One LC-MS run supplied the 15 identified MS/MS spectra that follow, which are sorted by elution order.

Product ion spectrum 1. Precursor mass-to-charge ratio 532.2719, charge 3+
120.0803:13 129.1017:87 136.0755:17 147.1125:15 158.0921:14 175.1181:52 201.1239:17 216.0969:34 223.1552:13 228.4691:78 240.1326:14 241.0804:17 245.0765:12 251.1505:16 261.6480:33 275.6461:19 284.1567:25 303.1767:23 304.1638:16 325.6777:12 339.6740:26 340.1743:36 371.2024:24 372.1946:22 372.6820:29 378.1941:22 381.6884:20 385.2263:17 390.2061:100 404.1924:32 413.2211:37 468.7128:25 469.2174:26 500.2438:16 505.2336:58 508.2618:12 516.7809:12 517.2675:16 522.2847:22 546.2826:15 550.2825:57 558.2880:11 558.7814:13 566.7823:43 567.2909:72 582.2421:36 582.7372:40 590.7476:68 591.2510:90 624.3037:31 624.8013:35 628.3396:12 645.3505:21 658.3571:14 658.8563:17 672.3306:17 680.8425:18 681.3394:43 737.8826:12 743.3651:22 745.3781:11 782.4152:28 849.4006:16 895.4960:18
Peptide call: SQVM(+15.99)THLHVIEER
ID confidence: 90%
Mods: oxidation on M4
Mass error: +0.3 ppm
Precursor neutral mass: 1593.794 Da
Fragment assignments: {"y1-NH3": 158.09, "y1": 175.12, "b2": 216.10, "y2": 304.16, "y8-NH3²⁺": 508.26, "y8²⁺": 516.78, "y4": 546.28, "y5": 645.35, "y12-H2O²⁺": 745.38, "y6": 782.42, "y7": 895.50}

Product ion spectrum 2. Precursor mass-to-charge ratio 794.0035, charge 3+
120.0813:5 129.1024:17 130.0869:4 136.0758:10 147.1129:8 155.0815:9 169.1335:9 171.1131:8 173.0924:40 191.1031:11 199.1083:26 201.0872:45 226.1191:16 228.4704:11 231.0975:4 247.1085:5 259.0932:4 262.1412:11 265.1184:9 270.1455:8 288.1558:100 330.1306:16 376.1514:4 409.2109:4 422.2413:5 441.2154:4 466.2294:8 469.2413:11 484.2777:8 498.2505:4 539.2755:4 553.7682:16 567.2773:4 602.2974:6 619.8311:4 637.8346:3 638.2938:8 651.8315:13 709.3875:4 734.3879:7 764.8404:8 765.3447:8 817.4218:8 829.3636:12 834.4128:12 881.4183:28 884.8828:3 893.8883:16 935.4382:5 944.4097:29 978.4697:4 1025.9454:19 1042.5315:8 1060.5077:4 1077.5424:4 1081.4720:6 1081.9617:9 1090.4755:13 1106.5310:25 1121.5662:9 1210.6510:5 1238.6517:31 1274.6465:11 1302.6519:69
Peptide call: AEEYTEETEEREESTTGFDK
ID confidence: 99%
Mods: none
Mass error: +0.5 ppm
Precursor neutral mass: 2378.989 Da
Fragment assignments: {"immonium F": 120.08, "y1-H2O": 129.10, "y1-NH3": 130.09, "immonium Y": 136.08, "y1": 147.11, "a2": 173.09, "b2": 201.09, "y2": 262.14, "b3": 330.13, "y3": 409.21, "y4": 466.23, "y5": 567.28, "y13²⁺": 764.84, "y13²⁺ iso1": 765.34, "y14²⁺": 829.36, "y15-H2O²⁺": 884.88, "y15²⁺": 893.89, "y16²⁺": 944.41, "y17²⁺": 1025.95, "y18-H2O²⁺": 1081.47, "y18-NH3²⁺": 1081.96, "y18²⁺": 1090.48}

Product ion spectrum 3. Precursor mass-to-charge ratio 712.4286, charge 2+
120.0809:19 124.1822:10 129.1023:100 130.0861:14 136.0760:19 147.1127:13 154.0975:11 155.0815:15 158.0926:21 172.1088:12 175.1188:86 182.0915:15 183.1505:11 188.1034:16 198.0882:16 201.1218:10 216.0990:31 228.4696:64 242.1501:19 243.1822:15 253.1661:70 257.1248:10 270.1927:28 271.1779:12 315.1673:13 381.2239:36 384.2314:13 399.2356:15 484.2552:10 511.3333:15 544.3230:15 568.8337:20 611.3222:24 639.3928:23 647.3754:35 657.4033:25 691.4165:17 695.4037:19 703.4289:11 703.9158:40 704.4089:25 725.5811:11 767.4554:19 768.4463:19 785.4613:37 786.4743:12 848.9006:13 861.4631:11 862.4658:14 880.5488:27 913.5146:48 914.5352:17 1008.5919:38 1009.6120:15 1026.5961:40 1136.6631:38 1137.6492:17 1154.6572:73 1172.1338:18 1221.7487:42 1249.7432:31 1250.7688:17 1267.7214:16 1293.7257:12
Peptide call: LRQLQQLQQLR
ID confidence: 99%
Mods: none
Mass error: +0.5 ppm
Precursor neutral mass: 1422.843 Da
Fragment assignments: {"y1-NH3": 158.09, "y1": 175.12, "int(QL)": 242.15, "b2-NH3": 253.17, "int(QQ)": 257.12, "b2": 270.19, "y2-NH3": 271.18, "b3-NH3": 381.22, "b6²⁺": 384.23, "y3-NH3": 399.24, "b4": 511.33, "y4": 544.32, "b9²⁺": 568.83, "b5": 639.39, "y10-NH3²⁺": 647.38, "y5": 657.40, "prec-H2O²⁺": 703.43, "prec-NH3²⁺": 703.92, "b6": 767.46, "y6-NH3": 768.45, "y6": 785.46, "b7": 880.55, "y7": 913.51, "b8": 1008.59, "y8": 1026.60, "b9": 1136.66, "y9-NH3": 1137.65, "y9": 1154.66, "a10": 1221.75, "b10": 1249.74, "y10-NH3": 1293.73}

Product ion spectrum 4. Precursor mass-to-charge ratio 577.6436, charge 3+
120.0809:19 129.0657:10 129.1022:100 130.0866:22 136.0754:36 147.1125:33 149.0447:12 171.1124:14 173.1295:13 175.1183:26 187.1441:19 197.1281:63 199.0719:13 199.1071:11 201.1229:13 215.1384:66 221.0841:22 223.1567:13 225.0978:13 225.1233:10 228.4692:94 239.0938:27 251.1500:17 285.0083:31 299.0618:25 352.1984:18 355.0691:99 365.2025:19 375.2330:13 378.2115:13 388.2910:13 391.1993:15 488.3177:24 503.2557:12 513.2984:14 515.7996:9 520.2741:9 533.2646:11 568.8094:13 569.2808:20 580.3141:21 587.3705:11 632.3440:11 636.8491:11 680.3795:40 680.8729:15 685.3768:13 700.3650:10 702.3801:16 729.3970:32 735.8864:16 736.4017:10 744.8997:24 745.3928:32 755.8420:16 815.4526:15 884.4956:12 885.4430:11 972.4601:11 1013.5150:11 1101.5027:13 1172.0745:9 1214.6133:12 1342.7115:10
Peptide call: EIESLEEERLDLKK
ID confidence: 99%
Mods: none
Mass error: -0.5 ppm
Precursor neutral mass: 1729.909 Da
Fragment assignments: {"y1-H2O": 129.10, "y1-NH3": 130.09, "y1": 147.11, "a2": 215.14, "b2-H2O": 225.12, "y3": 388.29, "y8²⁺": 515.80, "y9²⁺": 580.31, "y10²⁺": 636.85, "y11²⁺": 680.38, "y12-H2O²⁺": 735.89, "y12²⁺": 744.90, "y11-NH3": 1342.71}

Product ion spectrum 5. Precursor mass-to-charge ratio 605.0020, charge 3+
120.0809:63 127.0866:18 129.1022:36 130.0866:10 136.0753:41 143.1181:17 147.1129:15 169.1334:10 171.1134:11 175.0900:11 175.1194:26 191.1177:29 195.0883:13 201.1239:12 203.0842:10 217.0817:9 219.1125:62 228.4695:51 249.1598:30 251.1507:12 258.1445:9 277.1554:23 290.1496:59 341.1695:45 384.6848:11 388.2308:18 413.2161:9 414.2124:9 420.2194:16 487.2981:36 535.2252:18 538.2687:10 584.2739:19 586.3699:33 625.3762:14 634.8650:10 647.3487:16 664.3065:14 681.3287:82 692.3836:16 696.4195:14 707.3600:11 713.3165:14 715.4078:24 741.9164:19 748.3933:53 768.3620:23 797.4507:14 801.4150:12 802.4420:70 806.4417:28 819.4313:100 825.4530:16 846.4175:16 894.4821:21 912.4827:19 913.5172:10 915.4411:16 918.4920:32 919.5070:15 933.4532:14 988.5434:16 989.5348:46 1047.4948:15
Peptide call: VRQLQAESVSEVVVNR
ID confidence: 99%
Mods: none
Mass error: -0.7 ppm
Precursor neutral mass: 1811.984 Da
Fragment assignments: {"b2-NH3²⁺": 120.08, "y1": 175.12, "b4²⁺": 249.16, "y3": 388.23, "y4": 487.30, "y5": 586.37, "b5": 625.38, "b6": 696.42, "y6": 715.41, "y7": 802.44, "b7": 825.45, "b8-H2O": 894.48, "b8": 912.48, "y9": 988.54}

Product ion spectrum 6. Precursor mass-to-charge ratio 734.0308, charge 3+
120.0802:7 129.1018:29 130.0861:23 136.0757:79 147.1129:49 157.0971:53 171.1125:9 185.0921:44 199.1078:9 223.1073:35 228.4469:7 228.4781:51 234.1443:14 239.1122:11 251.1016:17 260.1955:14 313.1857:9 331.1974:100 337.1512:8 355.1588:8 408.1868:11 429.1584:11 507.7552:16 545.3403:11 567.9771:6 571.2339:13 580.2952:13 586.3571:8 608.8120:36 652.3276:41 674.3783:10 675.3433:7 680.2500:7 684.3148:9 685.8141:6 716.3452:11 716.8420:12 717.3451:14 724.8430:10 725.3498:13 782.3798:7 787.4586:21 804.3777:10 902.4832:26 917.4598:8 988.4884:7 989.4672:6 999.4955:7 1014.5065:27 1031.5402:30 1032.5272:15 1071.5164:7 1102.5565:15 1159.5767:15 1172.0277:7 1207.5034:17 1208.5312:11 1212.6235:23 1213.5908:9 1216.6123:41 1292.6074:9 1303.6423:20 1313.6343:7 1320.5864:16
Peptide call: SPSTTYLHTPTPSEDAAIPSK
ID confidence: 90%
Mods: none
Mass error: +0.5 ppm
Precursor neutral mass: 2199.071 Da
Fragment assignments: {"y1-H2O": 129.10, "y1-NH3": 130.09, "immonium Y": 136.08, "y1": 147.11, "a2": 157.10, "int(TP-CO)": 171.11, "b2": 185.09, "int(TP)": 199.11, "y2": 234.14, "int(HT)": 239.11, "y3-H2O": 313.19, "y3": 331.20, "b4-H2O": 355.16, "int(PSED)": 429.16, "y10²⁺": 507.76, "int(PSEDAA)": 571.23, "y6": 586.36, "y14-NH3²⁺": 717.35, "y9": 917.46, "b9": 988.49, "y19-H2O²⁺": 999.50, "y10": 1014.51, "y12": 1212.62}

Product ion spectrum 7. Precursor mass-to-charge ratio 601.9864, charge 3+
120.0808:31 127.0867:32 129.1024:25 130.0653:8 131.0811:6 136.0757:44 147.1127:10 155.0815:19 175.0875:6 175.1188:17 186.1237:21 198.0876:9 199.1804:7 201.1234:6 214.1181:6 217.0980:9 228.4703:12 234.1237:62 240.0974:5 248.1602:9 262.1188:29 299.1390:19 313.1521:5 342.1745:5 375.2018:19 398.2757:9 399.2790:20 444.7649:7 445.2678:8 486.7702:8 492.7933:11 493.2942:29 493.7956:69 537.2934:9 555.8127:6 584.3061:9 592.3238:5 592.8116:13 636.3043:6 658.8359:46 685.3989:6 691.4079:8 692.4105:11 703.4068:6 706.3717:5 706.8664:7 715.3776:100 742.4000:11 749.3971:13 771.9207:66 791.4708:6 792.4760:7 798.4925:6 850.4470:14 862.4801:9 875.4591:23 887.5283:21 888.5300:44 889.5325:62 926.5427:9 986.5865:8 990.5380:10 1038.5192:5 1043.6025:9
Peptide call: NFILDQTNVSAAAQRR
ID confidence: 90%
Mods: none
Mass error: -0.8 ppm
Precursor neutral mass: 1802.937 Da
Fragment assignments: {"immonium F": 120.08, "y1": 175.12, "a2": 234.12, "b2": 262.12, "b3": 375.20, "y9²⁺": 486.77, "y10²⁺": 537.29, "y11-NH3²⁺": 592.81, "y12²⁺": 658.84, "y13-H2O²⁺": 706.37, "y13-NH3²⁺": 706.87, "y13²⁺": 715.38, "y7-NH3": 742.40, "y14²⁺": 771.92}
Probable second peptide in the scan: NVQILNM(+15.99)VTR, 2+, precursor 602.33. Ions: b2 214.12, b3 342.17, y6 749.40, y7 862.48, y8 990.54

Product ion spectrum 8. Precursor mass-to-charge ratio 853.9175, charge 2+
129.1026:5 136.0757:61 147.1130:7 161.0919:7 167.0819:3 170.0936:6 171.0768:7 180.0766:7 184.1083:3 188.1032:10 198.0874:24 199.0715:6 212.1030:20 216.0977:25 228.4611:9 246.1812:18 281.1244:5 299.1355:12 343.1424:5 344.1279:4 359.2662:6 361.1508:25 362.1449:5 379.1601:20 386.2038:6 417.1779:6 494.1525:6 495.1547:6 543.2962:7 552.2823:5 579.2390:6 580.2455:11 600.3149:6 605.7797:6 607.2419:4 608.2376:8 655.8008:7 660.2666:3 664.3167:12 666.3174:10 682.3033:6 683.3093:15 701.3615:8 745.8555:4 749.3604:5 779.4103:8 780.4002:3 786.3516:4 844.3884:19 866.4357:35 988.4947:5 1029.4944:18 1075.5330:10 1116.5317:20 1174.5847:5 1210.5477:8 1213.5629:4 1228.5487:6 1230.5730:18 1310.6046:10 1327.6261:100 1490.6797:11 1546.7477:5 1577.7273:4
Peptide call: IANSM(+15.99)VSTWTGPPAMK
ID confidence: 90%
Mods: oxidation on M5
Mass error: +2.2 ppm
Precursor neutral mass: 1705.820 Da
Fragment assignments: {"y1-H2O": 129.10, "y1": 147.11, "b4": 386.20, "y5": 543.30, "y6": 600.31, "y7": 701.36, "y9": 988.49, "y10": 1075.53, "y11": 1174.58}
Probable second peptide in the scan: QSYPNSYSLNRYDV, 2+, precursor 853.39. Ions: b2 216.10, b3 379.16, y5 666.32, y6 779.41, y7 866.44, y8 1029.49, y9 1116.53, y10 1230.57, b11 1310.60, y11 1327.63, y13 1577.73

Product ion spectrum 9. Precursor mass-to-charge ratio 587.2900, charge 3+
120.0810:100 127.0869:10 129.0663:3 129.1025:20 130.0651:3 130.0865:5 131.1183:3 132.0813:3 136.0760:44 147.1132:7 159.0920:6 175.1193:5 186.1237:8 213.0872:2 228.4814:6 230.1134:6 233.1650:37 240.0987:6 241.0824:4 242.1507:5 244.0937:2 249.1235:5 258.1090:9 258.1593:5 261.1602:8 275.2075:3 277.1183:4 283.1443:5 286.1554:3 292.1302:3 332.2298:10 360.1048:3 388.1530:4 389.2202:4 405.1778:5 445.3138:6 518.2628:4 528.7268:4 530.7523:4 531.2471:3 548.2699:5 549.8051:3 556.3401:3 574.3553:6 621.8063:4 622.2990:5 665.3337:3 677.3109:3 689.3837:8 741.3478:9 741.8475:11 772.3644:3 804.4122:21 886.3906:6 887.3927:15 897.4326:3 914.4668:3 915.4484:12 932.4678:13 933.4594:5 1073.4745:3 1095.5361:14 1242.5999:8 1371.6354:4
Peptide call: FLQEFYQDDELGKK
ID confidence: 99%
Mods: none
Mass error: +1.0 ppm
Precursor neutral mass: 1758.848 Da
Fragment assignments: {"immonium F": 120.08, "y1-H2O": 129.10, "y1-NH3": 130.09, "immonium Y": 136.08, "y1": 147.11, "int(GK)": 186.12, "int(QE-CO)": 230.11, "a2": 233.17, "int(QE-H2O)": 240.10, "int(LQ)": 242.15, "int(QD)": 244.09, "int(EF-CO)": 249.12, "int(QE)": 258.11, "b2": 261.16, "y2": 275.21, "int(EF)": 277.12, "int(YQ)": 292.13, "y3": 332.23, "int(DDE)": 360.10, "b3": 389.22, "int(QEF)": 405.18, "y4": 445.31, "b4": 518.26, "y9²⁺": 548.27, "y5-H2O": 556.34, "y5": 574.36, "y10²⁺": 621.81, "b5": 665.33, "y6": 689.38, "y12-H2O²⁺": 741.35, "y12-NH3²⁺": 741.85, "y7": 804.41, "y8-H2O": 914.47, "y8-NH3": 915.45, "y8": 932.47, "y9": 1095.54, "y10": 1242.60, "y11": 1371.64}

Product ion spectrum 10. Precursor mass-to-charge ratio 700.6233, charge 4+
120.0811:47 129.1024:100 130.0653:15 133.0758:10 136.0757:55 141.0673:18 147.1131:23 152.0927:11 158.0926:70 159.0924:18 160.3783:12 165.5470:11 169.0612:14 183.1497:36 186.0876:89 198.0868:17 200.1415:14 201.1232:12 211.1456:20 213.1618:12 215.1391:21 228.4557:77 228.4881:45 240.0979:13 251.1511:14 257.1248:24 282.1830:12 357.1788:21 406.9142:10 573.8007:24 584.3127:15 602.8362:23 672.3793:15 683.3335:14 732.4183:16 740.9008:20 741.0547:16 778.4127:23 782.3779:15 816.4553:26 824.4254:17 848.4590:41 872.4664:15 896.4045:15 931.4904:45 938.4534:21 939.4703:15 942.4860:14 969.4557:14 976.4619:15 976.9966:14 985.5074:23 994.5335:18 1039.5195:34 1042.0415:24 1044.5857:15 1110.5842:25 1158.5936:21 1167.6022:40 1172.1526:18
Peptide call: NAAPILHLSGMDVTIVKTDYEGQAKK
ID confidence: 90%
Mods: none
Mass error: +0.2 ppm
Precursor neutral mass: 2798.464 Da
Fragment assignments: {"y1-H2O": 129.10, "immonium Y": 136.08, "y1": 147.11, "a2": 158.09, "b2-NH3": 169.06, "int(PI-CO)": 183.15, "b2": 186.09, "int(AK)": 200.14, "int(LS)": 201.12, "int(PI)": 211.15, "int(IV)": 213.16, "int(TI)": 215.14, "b3-NH3": 240.10, "int(LH)": 251.15, "b3": 257.12, "int(API)": 282.18, "y13²⁺": 740.90, "y21³⁺": 778.41, "y23³⁺": 848.46, "y8": 938.45, "y18-NH3²⁺": 977.00, "y18²⁺": 985.51, "y19²⁺": 1042.04, "y21-NH3²⁺": 1158.59, "y10": 1167.60}

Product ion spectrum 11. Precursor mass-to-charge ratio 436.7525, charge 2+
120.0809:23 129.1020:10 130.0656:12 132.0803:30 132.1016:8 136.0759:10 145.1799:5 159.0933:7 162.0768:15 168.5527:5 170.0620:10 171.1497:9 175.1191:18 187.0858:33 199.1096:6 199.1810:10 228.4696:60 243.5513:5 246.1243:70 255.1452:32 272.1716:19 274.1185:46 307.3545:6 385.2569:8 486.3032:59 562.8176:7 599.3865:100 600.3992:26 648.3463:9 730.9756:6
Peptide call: SWITIPR
ID confidence: 99%
Mods: none
Mass error: -1.3 ppm
Precursor neutral mass: 871.490 Da
Fragment assignments: {"immonium W": 159.09, "y1": 175.12, "a2": 246.12, "y2-NH3": 255.15, "y2": 272.17, "b2": 274.12, "y3": 385.26, "y4": 486.30, "y5": 599.39}

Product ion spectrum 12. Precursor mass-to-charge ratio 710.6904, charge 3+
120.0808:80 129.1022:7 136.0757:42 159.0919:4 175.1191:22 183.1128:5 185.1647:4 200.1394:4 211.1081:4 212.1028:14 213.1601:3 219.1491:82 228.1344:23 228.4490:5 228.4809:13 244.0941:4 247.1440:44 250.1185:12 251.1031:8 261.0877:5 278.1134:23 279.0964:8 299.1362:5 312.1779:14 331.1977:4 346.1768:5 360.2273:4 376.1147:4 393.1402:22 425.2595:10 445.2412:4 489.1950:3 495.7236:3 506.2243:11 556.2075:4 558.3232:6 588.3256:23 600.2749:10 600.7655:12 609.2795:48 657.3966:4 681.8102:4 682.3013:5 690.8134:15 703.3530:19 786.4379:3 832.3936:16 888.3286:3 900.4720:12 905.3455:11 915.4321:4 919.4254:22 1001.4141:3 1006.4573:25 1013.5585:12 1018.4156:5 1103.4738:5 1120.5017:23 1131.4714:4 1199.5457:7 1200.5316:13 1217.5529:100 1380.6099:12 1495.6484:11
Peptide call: SDSKEDENLVINEVINSPK
ID confidence: 90%
Mods: none
Mass error: +0.3 ppm
Precursor neutral mass: 2129.049 Da
Fragment assignments: {"y1-H2O": 129.10, "y3": 331.20, "y4": 445.24, "y5": 558.32, "y6": 657.40, "y7": 786.44, "b8-NH3": 888.33, "y8": 900.47, "b8": 905.35, "b9-NH3": 1001.41, "y9": 1013.56, "b9": 1018.42}

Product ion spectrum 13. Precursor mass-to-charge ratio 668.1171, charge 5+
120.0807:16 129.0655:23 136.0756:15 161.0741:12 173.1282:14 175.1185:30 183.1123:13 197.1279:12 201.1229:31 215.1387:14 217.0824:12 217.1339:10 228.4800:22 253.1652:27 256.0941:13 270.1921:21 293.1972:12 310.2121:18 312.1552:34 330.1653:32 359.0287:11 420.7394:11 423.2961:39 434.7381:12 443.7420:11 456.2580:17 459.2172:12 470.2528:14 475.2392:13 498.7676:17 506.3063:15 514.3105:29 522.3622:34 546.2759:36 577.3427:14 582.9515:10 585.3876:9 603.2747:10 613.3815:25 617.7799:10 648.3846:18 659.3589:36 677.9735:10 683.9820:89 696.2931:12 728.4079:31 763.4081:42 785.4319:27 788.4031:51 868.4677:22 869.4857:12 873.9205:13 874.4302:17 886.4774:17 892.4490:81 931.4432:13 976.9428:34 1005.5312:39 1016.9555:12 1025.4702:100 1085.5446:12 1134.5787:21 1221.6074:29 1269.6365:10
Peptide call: LRPFVDGTAGASDPPCVRGM(+15.99)DSCSLEIANWR
ID confidence: 90%
Mods: oxidation on M20
Mass error: +0.2 ppm
Precursor neutral mass: 3335.549 Da
Fragment assignments: {"immonium F": 120.08, "int(AG)": 129.07, "y1": 175.12, "b2-NH3": 253.17, "b2": 270.19, "b8-H2O²⁺": 434.74, "b8²⁺": 443.74, "b9-H2O²⁺": 470.25, "y3": 475.24, "b10-H2O²⁺": 498.77, "b4": 514.31, "y4": 546.28, "a5": 585.39, "b5": 613.38, "y5": 659.36, "y18³⁺": 683.98, "b6": 728.41, "b7": 785.43, "y6": 788.40, "b8-H2O": 868.47, "b8": 886.48, "y17²⁺": 976.94, "y18-NH3²⁺": 1016.96, "y18²⁺": 1025.47}
Probable second peptide in the scan: ISEIEDAAFLAR, 2+, precursor 667.85. Ions: b2 201.12, b3 330.17, y4 506.31, y5 577.34, y6 648.38, y7 763.41, y8 892.45, y9 1005.53, y10 1134.58, y11 1221.61

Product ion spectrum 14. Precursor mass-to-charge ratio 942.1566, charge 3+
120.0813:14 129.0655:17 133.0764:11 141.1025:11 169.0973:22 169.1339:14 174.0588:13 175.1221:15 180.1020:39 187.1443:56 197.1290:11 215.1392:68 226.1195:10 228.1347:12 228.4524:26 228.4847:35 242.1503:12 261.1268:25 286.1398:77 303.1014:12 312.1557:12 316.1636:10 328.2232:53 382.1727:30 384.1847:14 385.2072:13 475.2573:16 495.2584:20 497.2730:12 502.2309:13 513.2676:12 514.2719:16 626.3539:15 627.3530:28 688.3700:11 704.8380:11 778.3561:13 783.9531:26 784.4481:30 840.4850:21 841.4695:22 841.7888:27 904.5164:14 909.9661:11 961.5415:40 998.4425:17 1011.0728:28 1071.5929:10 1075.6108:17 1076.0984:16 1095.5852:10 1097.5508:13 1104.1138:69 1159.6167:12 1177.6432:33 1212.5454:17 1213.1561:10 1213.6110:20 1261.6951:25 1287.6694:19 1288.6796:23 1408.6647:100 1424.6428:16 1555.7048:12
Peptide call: (+42.01)-MEPAFGEVNQLGGVFVNGRPLPNAIR
ID confidence: 90%
Mods: acetylation on the N-terminus
Mass error: -0.4 ppm
Precursor neutral mass: 2823.448 Da
Fragment assignments: {"immonium F": 120.08, "b1": 174.06, "y1": 175.12, "int(LGG)": 228.13, "int(GEV)": 286.14, "b2": 303.10, "int(PAF)": 316.16, "int(PAFGE)": 502.23, "y15²⁺": 783.95, "y15²⁺ iso1": 784.45, "y16²⁺": 840.49, "y17²⁺": 904.52, "y18²⁺": 961.54, "y19²⁺": 1011.07, "y20²⁺": 1075.61, "y21-NH3²⁺": 1095.59, "y21²⁺": 1104.11, "y22²⁺": 1177.64, "y23²⁺": 1213.16, "y24²⁺": 1261.70}

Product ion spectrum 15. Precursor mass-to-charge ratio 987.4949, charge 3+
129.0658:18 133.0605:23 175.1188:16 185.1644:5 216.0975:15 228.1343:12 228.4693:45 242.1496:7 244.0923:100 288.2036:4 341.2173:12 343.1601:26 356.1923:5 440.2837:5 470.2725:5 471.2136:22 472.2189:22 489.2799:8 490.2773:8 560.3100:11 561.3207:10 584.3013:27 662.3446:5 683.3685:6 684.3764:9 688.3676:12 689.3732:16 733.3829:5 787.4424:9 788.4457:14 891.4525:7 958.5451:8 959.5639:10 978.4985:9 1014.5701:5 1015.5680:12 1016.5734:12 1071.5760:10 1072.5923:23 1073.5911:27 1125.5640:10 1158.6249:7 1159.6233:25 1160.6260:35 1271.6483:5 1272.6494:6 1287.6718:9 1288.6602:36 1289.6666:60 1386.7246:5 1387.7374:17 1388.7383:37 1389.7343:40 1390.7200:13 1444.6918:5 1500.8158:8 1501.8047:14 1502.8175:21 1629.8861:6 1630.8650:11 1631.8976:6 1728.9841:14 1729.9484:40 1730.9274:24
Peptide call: LVSTFGVGLENVSNVSTMFSSAASESLAR
ID confidence: 90%
Mods: none
Mass error: +1.1 ppm
Precursor neutral mass: 2959.463 Da
Fragment assignments: {"y1": 175.12, "a2": 185.16, "y6": 662.34, "y7": 733.38, "y9": 891.45, "y10": 978.50, "y11": 1125.56, "y14": 1444.69}

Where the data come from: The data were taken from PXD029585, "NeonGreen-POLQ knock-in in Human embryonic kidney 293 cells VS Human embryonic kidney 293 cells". In terms of species, the sample is from Homo sapiens. Nuclear extracts (5 mg) immunoprecipitated with mNeonGreen-Trap magnetic agarose beads, on-bead trypsin/LysC digestion, C18 StageTip desalting; label-free nanoLC-MS/MS on Orbitrap Exploris 480. Recorded for this sample: strain: HEK-293T; material: nuclear extract; extract: mNeonGreen-Trap immunoprecipitation. The proteins were cleaved with trypsin. Data were collected with HCD fragmentation on Orbitrap Exploris 480.